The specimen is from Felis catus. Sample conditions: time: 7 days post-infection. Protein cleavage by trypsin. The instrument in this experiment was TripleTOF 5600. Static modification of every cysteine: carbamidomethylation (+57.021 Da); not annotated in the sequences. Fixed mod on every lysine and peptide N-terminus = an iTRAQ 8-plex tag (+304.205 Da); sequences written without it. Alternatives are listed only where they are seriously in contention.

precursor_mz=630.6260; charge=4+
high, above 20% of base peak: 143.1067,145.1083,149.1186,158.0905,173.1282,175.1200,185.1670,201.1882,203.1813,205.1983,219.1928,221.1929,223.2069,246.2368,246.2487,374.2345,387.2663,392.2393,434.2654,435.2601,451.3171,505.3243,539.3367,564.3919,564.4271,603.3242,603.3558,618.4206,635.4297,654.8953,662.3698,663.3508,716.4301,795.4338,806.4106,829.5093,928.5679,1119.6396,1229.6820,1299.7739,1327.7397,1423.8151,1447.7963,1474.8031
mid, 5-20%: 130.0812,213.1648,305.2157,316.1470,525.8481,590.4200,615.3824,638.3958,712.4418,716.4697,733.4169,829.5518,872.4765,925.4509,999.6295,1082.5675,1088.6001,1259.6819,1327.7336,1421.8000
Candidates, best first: {"SLLKEEDPAVLISEVLR": "high"}
Mods: only the fixed ones
Theoretical neutral mass: 2518.4832 Da
Mass error: -3.3 ppm
Explained intensity: 31%
Cleavages seen: 13 of 16
Organism: Felis catus
Precursor neutral mass: 2518.475 Da
Residues whose order the peaks leave open: S13-E14, V15-L16
Assignments: 175.1200: y1 +R | 387.2663: y3 +VL | 603.3558: y5 +SE | 716.4301: y6 +I | 829.5093: y7 +L | 928.5679: y8 +V | 999.6295: y9 +A | 392.2393: b1 +S | 505.3243: b2 +L | 618.4206: b3 +L | 525.8481: b4++ +K | 654.8953: b6++ +EE | 1423.8151: b7 +D | 158.0905: y1-NH3 | 662.3698: y12-NH3++ | 590.4200: a3 | 316.1470: internal SEV | 806.4106: internal KEED